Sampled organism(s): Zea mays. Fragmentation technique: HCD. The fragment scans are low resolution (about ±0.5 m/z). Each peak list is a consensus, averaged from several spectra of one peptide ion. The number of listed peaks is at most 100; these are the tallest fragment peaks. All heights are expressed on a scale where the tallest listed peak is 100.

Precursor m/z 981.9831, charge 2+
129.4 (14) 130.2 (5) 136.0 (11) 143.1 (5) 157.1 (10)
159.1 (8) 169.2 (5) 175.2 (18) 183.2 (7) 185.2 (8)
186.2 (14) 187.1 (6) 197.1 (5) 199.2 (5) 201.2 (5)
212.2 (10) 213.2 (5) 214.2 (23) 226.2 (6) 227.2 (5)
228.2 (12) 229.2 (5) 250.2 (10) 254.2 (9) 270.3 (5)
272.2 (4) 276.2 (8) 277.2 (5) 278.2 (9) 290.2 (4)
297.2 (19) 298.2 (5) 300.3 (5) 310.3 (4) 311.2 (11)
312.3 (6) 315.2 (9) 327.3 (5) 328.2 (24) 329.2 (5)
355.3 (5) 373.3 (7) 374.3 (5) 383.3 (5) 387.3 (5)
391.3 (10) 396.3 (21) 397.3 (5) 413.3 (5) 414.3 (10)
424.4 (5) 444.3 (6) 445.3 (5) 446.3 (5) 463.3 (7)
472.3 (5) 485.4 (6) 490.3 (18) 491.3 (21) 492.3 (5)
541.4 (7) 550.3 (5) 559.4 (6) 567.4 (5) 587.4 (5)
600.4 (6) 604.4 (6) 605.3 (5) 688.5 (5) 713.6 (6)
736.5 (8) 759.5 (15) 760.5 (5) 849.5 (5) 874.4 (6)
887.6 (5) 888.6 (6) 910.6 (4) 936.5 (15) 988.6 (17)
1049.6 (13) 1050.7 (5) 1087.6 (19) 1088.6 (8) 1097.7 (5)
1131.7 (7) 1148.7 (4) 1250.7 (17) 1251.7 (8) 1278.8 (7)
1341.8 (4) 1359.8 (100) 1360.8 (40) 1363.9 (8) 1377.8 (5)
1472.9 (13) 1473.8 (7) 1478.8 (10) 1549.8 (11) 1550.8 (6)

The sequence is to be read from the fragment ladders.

At charge 2+, a precursor m/z of 981.9831 gives a neutral mass of 1961.952 Da.

We read the y series from the C-terminus, starting from water plus a proton (19.018):
y1 175.2: +156.2 = R
y2 290.2: +115.0 = D
y4 490.3: +200.1 = possibly A + E, or C + P, or L/I + S, or T + V
y5 605.3: +115.0 = D
y6 736.5: +131.2 = M
y7 849.5: +113.0 = L/I
y8 936.5: +87.0 = S
y9 1049.6: +113.1 = L/I
y10 1148.7: +99.1 = V
y12 1359.8: +211.1 = possibly N + P
y13 1472.9: +113.1 = L/I
From the last y ion to the intact peptide (MH+): 490.1 = residues not identified by this step

b ions, from the N-terminus, starting at a proton (1.007):
b2 214.2: +213.2 = possibly G + R, or N + V
b3 328.2: +114.0 = N
b4 491.3: +163.1 = Y
b5 604.4: +113.1 = L/I
b(n) 1473.8: +869.4 = residues not identified by this step

That gives {213.2}NYL{211.1}VLSLMD{200.1}DR; these steps do not settle the rest. L is written for L/I.

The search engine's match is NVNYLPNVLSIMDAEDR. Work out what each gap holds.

The gap of 213.2 is NV, calculated 213.111.
The gap of 211.1 is PN, calculated 211.096.
The gap of 200.1 is AE, calculated 200.080.
Peptide mass: 1961.952 Da (calculated).

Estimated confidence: 0.99
Identified fragments:
m/z 175.2: y1
m/z 290.2: y2
m/z 490.3: y4
m/z 605.3: y5
m/z 736.5: y6
m/z 849.5: y7
m/z 936.5: y8
m/z 1049.6: y9
m/z 1148.7: y10
m/z 1359.8: y12
m/z 1472.9: y13
m/z 214.2: b2
m/z 328.2: b3
m/z 491.3: b4
m/z 604.4: b5
m/z 1473.8: b13
m/z 157.1: y1-H2O
m/z 272.2: y2-H2O
m/z 472.3: y4-H2O
m/z 1131.7: y10-NH3
m/z 197.1: b2-NH3
m/z 310.3: b3-H2O
m/z 311.2: b3-NH3
m/z 1097.7: b10-NH3
m/z 186.2: a2
m/z 300.3: a3
m/z 463.3: a4
m/z 136.0: Imm-Y
m/z 492.3: b4 isotope
m/z 1050.7: y9 isotope
m/z 1360.8: y12 isotope